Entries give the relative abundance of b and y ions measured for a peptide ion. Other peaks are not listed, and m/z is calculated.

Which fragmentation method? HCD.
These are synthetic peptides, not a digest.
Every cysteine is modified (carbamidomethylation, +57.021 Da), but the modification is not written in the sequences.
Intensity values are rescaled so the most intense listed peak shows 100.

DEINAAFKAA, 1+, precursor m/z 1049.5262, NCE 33
245.0768 Th, 50 <b2+> | 289.1870 Th, 49 <y3+> |
358.1609 Th, 32 <b3+> | 436.2554 Th, 39 <y4+> |
472.2038 Th, 32 <b4+> | 507.2926 Th, 21 <y5+> |
543.2409 Th, 100 <b5+> | 578.3297 Th, 11 <y6+> |
614.2780 Th, 58 <b6+> | 692.3726 Th, 9 <y7+> |
761.3464 Th, 21 <b7+> | 805.4567 Th, 8 <y8+> |
889.4414 Th, 5 <b8+> | 934.4993 Th, 4 <y9+> |
960.4785 Th, 51 <b9+>

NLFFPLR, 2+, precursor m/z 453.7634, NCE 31
175.1190 Th, 9 <y1+> | 228.1343 Th, 14 <b2+> |
375.2027 Th, 9 <b3+> | 385.2558 Th, 25 <y3+> |
532.3242 Th, 43 <y4+> | 679.3926 Th, 100 <y5+> |
792.4767 Th, 3 <y6+>

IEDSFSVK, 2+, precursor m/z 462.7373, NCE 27
147.1128 Th, 23 <y1+> | 243.1339 Th, 42 <b2+> |
682.3406 Th, 100 <y6+> | 778.3618 Th, 3 <b7+> |
811.3832 Th, 98 <y7+>

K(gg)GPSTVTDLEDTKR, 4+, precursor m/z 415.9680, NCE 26
175.1190 Th, 8 <y1+> | 202.6344 Th, 6 <y3++> |
260.1479 Th, 1 <y4++> | 300.1666 Th, 10 <b2+> |
303.2139 Th, 1 <y2+> | 324.6692 Th, 4 <y5++> |
326.5015 Th, 6 <y8+++> | 342.6874 Th, 1 <b6++> |
359.5243 Th, 1 <y9+++> | 381.2112 Th, 22 <y6++> |
393.2112 Th, 9 <b7++> | 397.2194 Th, 10 <b3+> |
404.2616 Th, 5 <y3+> | 438.7247 Th, 22 <y7++> |
454.5684 Th, 2 <y12+++> | 473.5756 Th, 1 <y13+++> |
484.2514 Th, 6 <b4+> | 489.2485 Th, 100 <y8++> |
519.2885 Th, 16 <y4+> | 538.7828 Th, 16 <y9++> |
585.2991 Th, 29 <b5+> | 589.3066 Th, 13 <y10++> |
632.8226 Th, 8 <y11++> | 648.3311 Th, 23 <y5+> |
681.3490 Th, 3 <y12++> | 684.3675 Th, 7 <b6+> |
709.8597 Th, 3 <y13++> | 761.4152 Th, 14 <y6+> |
876.4421 Th, 8 <y7+> | 977.4898 Th, 6 <y8+>

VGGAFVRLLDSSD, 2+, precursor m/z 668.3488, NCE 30
134.0448 Th, 30 <y1+> | 157.0972 Th, 45 <b2+> |
214.1186 Th, 68 <b3+> | 221.0768 Th, 100 <y2+> |
285.1557 Th, 38 <b4+> | 308.1089 Th, 25 <y3+> |
400.7425 Th, 5 <b8++> | 423.1358 Th, 15 <y4+> |
432.2242 Th, 25 <b5+> | 514.7980 Th, 13 <b10++> |
531.2925 Th, 6 <b6+> | 536.2198 Th, 6 <y5+> |
649.3039 Th, 5 <y6+> | 687.3937 Th, 27 <b7+> |
800.4777 Th, 30 <b8+> | 805.4050 Th, 63 <y7+> |
904.4734 Th, 77 <y8+> | 913.5618 Th, 82 <b9+> |
1028.5887 Th, 82 <b10+> | 1051.5419 Th, 100 <y9+> |
1115.6207 Th, 38 <b11+> | 1122.5790 Th, 16 <y10+> |
1179.6005 Th, 46 <y11+> | 1236.6219 Th, 88 <y12+>

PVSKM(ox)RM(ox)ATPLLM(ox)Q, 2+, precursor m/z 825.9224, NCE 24
294.1118 Th, 50 <y2+> | 407.1959 Th, 21 <y3+> |
617.3327 Th, 86 <y5+> | 622.8281 Th, 14 <b11++> |
679.3702 Th, 43 <b12++> | 718.3804 Th, 14 <y6+> |
727.8618 Th, 21 <y12++> | 752.8879 Th, 100 <b13++> |
933.4645 Th, 7 <b8+> | 1034.5122 Th, 50 <b9+> |
1244.6489 Th, 21 <b11+> | 1357.7330 Th, 21 <b12+>

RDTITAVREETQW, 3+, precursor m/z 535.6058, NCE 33
205.0972 Th, 71 <y1+> | 272.1353 Th, 10 <b2+> |
294.1610 Th, 3 <b5++> | 333.1557 Th, 2 <y2+> |
373.1830 Th, 14 <b3+> | 457.2643 Th, 12 <b8++> |
486.2671 Th, 17 <b4+> | 521.7856 Th, 12 <b9++> |
586.3069 Th, 66 <b10++> | 587.3148 Th, 11 <b5+> |
636.8307 Th, 59 <b11++> | 658.3519 Th, 10 <b6+> |
700.8600 Th, 100 <b12++> | 757.4203 Th, 3 <b7+> |
848.3897 Th, 1 <y6+>

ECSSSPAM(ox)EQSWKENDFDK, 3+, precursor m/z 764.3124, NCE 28
147.1128 Th, 3 <y1+> | 262.1397 Th, 3 <y2+> |
290.0805 Th, 12 <b2+> | 377.1125 Th, 1 <b3+> |
409.2082 Th, 6 <y3+> | 584.7671 Th, 3 <y9++> |
638.2780 Th, 3 <y5+> | 648.7964 Th, 3 <y10++> |
713.3177 Th, 4 <y11++> | 767.3206 Th, 4 <y6+> |
786.8354 Th, 7 <y12++> | 822.3539 Th, 7 <y13++> |
870.8803 Th, 100 <y14++> | 895.4156 Th, 1 <y7+> |
914.3964 Th, 31 <y15++> | 957.9124 Th, 22 <y16++> |
1001.4283 Th, 40 <y17++> | 1081.4949 Th, 3 <y8+> |
1168.5270 Th, 3 <y9+>

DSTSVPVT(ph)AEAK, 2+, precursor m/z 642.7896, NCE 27
147.1128 Th, 1 <y1+> | 203.0663 Th, 5 <b2+> |
218.1499 Th, 2 <y2+> | 304.1139 Th, 2 <b3+> |
347.1925 Th, 2 <y3+> | 391.1460 Th, 5 <b4+> |
398.1860 Th, 8 <y7++> | 418.2296 Th, 4 <y4+> |
447.7202 Th, 2 <y8++> | 490.2144 Th, 4 <b5+> |
599.2437 Th, 2 <y5+> | 795.3648 Th, 100 <y7+> |
894.4332 Th, 9 <y8+> | 981.4653 Th, 10 <y9+> |
1082.5129 Th, 2 <y10+>

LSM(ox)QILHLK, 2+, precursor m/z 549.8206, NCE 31
147.1128 Th, 64 <y1+> | 201.1234 Th, 47 <b2+> |
260.1969 Th, 56 <y2+> | 348.1588 Th, 10 <b3+> |
397.2558 Th, 71 <y3+> | 449.7626 Th, 66 <y7++> |
476.2173 Th, 24 <b4+> | 493.2786 Th, 100 <y8++> |
510.3398 Th, 81 <y4+> | 589.3014 Th, 20 <b5+> |
623.4239 Th, 55 <y5+> | 751.4825 Th, 67 <y6+> |
839.4444 Th, 28 <b7+> | 898.5179 Th, 50 <y7+> |
952.5284 Th, 6 <b8+> | 985.5499 Th, 47 <y8+>